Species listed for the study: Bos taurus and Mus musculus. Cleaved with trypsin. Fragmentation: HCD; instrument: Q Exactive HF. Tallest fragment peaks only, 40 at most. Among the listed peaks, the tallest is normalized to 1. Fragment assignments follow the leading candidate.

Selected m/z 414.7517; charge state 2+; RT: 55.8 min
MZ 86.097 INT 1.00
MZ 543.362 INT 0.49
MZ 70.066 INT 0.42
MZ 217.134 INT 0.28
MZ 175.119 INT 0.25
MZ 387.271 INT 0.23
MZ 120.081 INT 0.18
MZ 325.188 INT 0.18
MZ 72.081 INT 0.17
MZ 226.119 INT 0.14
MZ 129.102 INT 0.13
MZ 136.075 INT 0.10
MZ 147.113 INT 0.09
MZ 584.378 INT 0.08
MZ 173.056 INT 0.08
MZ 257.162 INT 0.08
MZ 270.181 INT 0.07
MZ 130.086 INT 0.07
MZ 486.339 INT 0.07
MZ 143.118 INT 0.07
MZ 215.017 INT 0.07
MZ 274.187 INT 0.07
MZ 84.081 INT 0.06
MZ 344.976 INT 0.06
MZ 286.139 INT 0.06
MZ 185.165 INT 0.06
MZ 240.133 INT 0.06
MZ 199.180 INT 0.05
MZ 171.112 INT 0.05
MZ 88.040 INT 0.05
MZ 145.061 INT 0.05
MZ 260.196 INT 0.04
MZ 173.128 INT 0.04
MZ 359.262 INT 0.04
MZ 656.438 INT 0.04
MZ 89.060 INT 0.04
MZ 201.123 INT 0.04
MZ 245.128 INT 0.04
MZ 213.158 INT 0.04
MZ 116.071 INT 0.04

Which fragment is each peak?
imm(V) 72.081
imm(L/I) 86.097
a1 88.040
internal GL-CO 143.118
a2 145.061
internal GL 171.112
b2 173.056
y1 175.119
internal VI-CO 185.165
internal VI 213.158
y2-NH3 257.162
internal LGV 270.181
y2 274.187
b3 286.139
y3 387.271
y4 486.339
y5 543.362
y6 656.438

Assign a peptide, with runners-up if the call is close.
DGLGVIVR
How sure: 99%